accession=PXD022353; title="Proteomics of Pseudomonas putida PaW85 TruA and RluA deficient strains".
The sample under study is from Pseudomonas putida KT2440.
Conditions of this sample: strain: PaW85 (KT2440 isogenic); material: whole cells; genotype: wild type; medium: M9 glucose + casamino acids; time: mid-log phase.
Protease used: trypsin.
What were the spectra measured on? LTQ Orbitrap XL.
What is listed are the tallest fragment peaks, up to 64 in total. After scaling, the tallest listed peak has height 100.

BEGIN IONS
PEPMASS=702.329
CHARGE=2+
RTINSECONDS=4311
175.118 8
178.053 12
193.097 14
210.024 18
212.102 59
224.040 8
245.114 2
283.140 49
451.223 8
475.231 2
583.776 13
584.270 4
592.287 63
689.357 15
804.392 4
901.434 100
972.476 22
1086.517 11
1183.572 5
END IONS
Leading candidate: GYPNAPDANTVER 99%
Modifications: none
Explained intensity: 89%
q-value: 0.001
Peaks accounted for: 175.12 [y1]; 689.36 [y6]; 804.39 [y7]; 901.43 [y8]; 451.22 [y8^2+]; 972.48 [y9]; 1086.52 [y10]; 1183.57 [y11]; 592.29 [y11^2+]; 583.78 [y11-NH3^2+]; 193.10 [a2]; 212.10 [int(PN)]; 283.14 [int(PNA)]